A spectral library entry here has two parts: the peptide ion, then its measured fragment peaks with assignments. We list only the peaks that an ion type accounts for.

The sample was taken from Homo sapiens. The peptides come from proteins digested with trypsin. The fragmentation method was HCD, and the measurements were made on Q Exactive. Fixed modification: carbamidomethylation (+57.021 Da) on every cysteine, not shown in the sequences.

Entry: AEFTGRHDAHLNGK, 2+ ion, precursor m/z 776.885
318.1760 ... 999 <y(3)+>
914.4080 ... 762 <b(8)+>
110.0714 ... 675 <Imm-H>
431.2600 ... 491 <y(4)+>
1122.5023 ... 427 <b(10)+>
985.4456 ... 396 <b(9)+>
129.1018 ... 348 <y(1)-H2O+>
204.1339 ... 312 <y(2)+>
1207.5896 ... 265 <a(11)+>
639.3549 ... 250 <y(6)+>
201.0865 ... 247 <b(2)+>
1235.5824 ... 240 <b(11)+>
120.0805 ... 234 <Imm-F>
301.1490 ... 202 <y(3)-NH3+>
173.0917 ... 202 <a(2)+>
147.1122 ... 198 <y(1)+>
662.3193 ... 189 <b(6)+>
568.3203 ... 185 <y(5)+>
561.7545 ... 132 <b(10)++>
768.3699 ... 127 <precursor-NH3++>
1094.5078 ... 118 <a(10)+>
414.2329 ... 103 <y(4)-NH3+>
209.1023 ... 98 <AH internal>
130.0856 ... 96 <y(1)-NH3+>
754.3781 ... 89 <y(7)+>
799.3786 ... 89 <b(7)+>
186.1225 ... 86 <y(2)-H2O+>
675.3129 ... 84 <b(12)++>
767.8768 ... 82 <precursor-H2O++>
102.0547 ... 79 <Imm-E>
891.4402 ... 69 <y(8)+>
251.1494 ... 68 <HL internal>
622.3296 ... 61 <y(6)-NH3+>
551.2873 ... 54 <y(5)-NH3+>
249.1216 ... 54 <FT internal>
348.1538 ... 52 <b(3)+>
1188.5842 ... 46 <y(11)-NH3+>
618.2982 ... 45 <b(11)++>
Confidence: 99%

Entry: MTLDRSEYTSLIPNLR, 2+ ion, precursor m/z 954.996
499.2981 ... 999 <y(4)+>
288.2025 ... 995 <y(2)+>
175.1187 ... 833 <y(1)+>
1292.6844 ... 703 <y(11)+>
482.2718 ... 664 <y(4)-NH3+>
1410.6903 ... 658 <b(12)+>
724.8969 ... 413 <y(12)++>
1076.6055 ... 361 <y(9)+>
946.4873 ... 320 <precursor-NH3++>
913.5471 ... 255 <y(8)+>
1382.6940 ... 247 <a(12)+>
212.1025 ... 242 <PN internal>
136.0755 ... 241 <Imm-Y>
617.3089 ... 241 <b(5)+>
833.3775 ... 234 <b(7)+>
1297.6145 ... 231 <b(11)+>
325.1868 ... 205 <IPN internal>
812.4973 ... 197 <y(7)+>
612.3857 ... 182 <y(5)+>
945.9887 ... 174 <precursor-H2O++>
1734.8831 ... 127 <b(15)+>
205.1016 ... 123 <a(2)+>
385.2181 ... 121 <y(3)-NH3+>
233.0955 ... 115 <b(2)+>
1205.6464 ... 106 <y(10)+>
1706.8717 ... 101 <a(15)+>
271.1755 ... 99 <y(2)-NH3+>
215.0850 ... 94 <b(2)-H2O+>
112.0871 ... 89 <Imm-R-NH3>
158.0925 ... 80 <y(1)-NH3+>
228.1341 ... 80 <NL internal>
217.0816 ... 79 <SE internal>
328.1678 ... 78 <b(3)-H2O+>
1546.7880 ... 74 <y(13)-NH3+>
157.1078 ... 72 <y(1)-H2O+>
1184.5300 ... 67 <b(10)+>
104.0531 ... 60 <Imm-M>
189.0871 ... 57 <TS internal>
704.3395 ... 57 <b(6)+>
Confidence: 99%

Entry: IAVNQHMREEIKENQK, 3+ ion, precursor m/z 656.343
185.1280 ... 999 <b(2)+>
157.1331 ... 788 <a(2)+>
129.1017 ... 424 <y(1)-H2O+>
143.1177 ... 243 <AV-CO internal>
891.9514 ... 192 <y(14)++>
389.2126 ... 187 <y(3)+>
646.3475 ... 186 <y(5)+>
842.4130 ... 163 <y(13)++>
518.2515 ... 155 <y(4)+>
130.0861 ... 148 <y(1)-NH3+>
147.1120 ... 133 <y(1)+>
927.9669 ... 118 <y(15)++ isotope>
883.4335 ... 101 <y(14)-NH3++>
501.2308 ... 93 <y(4)-NH3+>
258.1427 ... 88 <y(2)-NH3+>
257.1598 ... 88 <y(2)-H2O+>
243.1082 ... 84 <NQ internal>
275.1705 ... 83 <y(2)+>
721.3685 ... 83 <y(11)++>
110.0714 ... 72 <Imm-H>
284.1938 ... 71 <b(3)+>
927.4595 ... 67 <y(15)++>
1208.5645 ... 67 <b(10)+>
628.3444 ... 63 <y(5)-H2O+>
500.2470 ... 62 <y(4)-H2O+>
759.4374 ... 60 <y(6)+>
285.1541 ... 55 <AVN internal>
171.1115 ... 54 <AV internal>
Confidence: 99%

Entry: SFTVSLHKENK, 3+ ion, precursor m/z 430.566
207.1126 ... 999 <a(2)+>
173.1283 ... 606 <TV-CO internal>
120.0808 ... 517 <Imm-F>
129.1022 ... 411 <y(1)-H2O+>
147.1126 ... 312 <y(1)+>
110.0715 ... 285 <Imm-H>
855.4669 ... 179 <y(7)+>
201.1234 ... 150 <TV internal>
655.3531 ... 131 <y(5)+>
130.0863 ... 124 <y(1)-NH3+>
235.1080 ... 88 <b(2)+>
518.2937 ... 76 <y(4)+>
261.1562 ... 69 <y(2)+>
266.1608 ... 52 <HK internal>
838.4485 ... 36 <y(7)-NH3+>
390.1978 ... 35 <y(3)+>
270.1443 ... 34 <TVS-H2O internal>
338.1822 ... 32 <SLH internal>
466.2778 ... 30 <SLHK internal>
428.2364 ... 29 <y(7)++>
528.2910 ... 26 <y(9)++>
288.1548 ... 26 <TVS internal>
244.1303 ... 25 <y(2)-NH3+>
768.4419 ... 24 <y(6)+>
372.1903 ... 23 <y(3)-H2O+>
183.1124 ... 22 <TV-H2O internal>
251.1510 ... 21 <LH internal>
500.2858 ... 21 <y(4)-H2O+>
477.7704 ... 20 <y(8)++>
102.0558 ... 19 <Imm-E>
637.3394 ... 19 <y(5)-H2O+>
Confidence: 99%

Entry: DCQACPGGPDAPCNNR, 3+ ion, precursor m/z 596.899
660.2887 ... 999 <y(5)+>
731.3219 ... 415 <y(6)+>
213.0864 ... 337 <PD internal>
424.1833 ... 301 <PGGPD internal>
475.1609 ... 220 <b(4)+>
404.1224 ... 215 <b(3)+>
101.0711 ... 182 <Imm-Q>
943.4053 ... 174 <y(8)+>
133.0430 ... 169 <Imm-C(cam)>
563.2343 ... 169 <y(4)+>
155.0809 ... 154 <PG internal>
635.1898 ... 138 <b(5)+>
276.0642 ... 129 <b(2)+>
212.1031 ... 114 <PGG internal>
284.1231 ... 110 <PDA internal>
270.1088 ... 109 <GPD internal>
175.1177 ... 90 <y(1)+>
1057.4451 ... 89 <y(10)+>
643.2545 ... 83 <y(5)-NH3+>
127.0866 ... 81 <PG-CO internal>
403.2041 ... 78 <y(3)+>
200.1017 ... 69 <QA internal>
495.2200 ... 61 <PGGPDA internal>
185.0922 ... 58 <PD-CO internal>
315.1099 ... 56 <CPG internal>
360.1298 ... 51 <CQA internal>
457.1457 ... 42 <b(4)-H2O+>
Confidence: 99%

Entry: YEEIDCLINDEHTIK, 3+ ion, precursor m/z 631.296
136.0753 ... 999 <Imm-Y>
265.1175 ... 364 <a(2)+>
856.4123 ... 237 <y(7)+>
293.1121 ... 171 <b(2)+>
969.4976 ... 153 <y(8)+>
215.1384 ... 104 <TI internal>
147.1122 ... 89 <y(1)+>
389.1471 ... 87 <IDC internal>
422.1555 ... 73 <b(3)+>
133.0425 ... 72 <Imm-C(cam)>
276.0627 ... 70 <DC internal>
742.3701 ... 65 <y(6)+>
102.0551 ... 62 <Imm-E>
498.3018 ... 61 <y(4)+>
259.0915 ... 59 <EE internal>
129.1017 ... 58 <y(1)-H2O+>
130.0860 ... 55 <y(1)-NH3+>
110.0712 ... 54 <Imm-H>
197.1276 ... 50 <TI-H2O internal>
627.3420 ... 50 <y(5)+>
1357.6292 ... 47 <y(11)+>
839.3894 ... 46 <y(7)-NH3+>
1082.5730 ... 42 <y(9)+>
340.1498 ... 42 <EID-H2O internal>
361.2428 ... 41 <y(3)+>
246.1260 ... 38 <CL-CO internal>
650.2650 ... 32 <b(5)+>
810.2969 ... 27 <b(6)+>
274.1211 ... 26 <CL internal>
260.1960 ... 26 <y(2)+>
518.1895 ... 24 <EIDC internal>
838.4005 ... 24 <y(7)-H2O+>
496.1793 ... 24 <NDEH internal>
358.1602 ... 23 <EID internal>
1243.6193 ... 21 <y(10)+ isotope>
239.1130 ... 21 <HT internal>
502.2344 ... 21 <IDCL internal>
1242.6158 ... 21 <y(10)+>
Confidence: 99%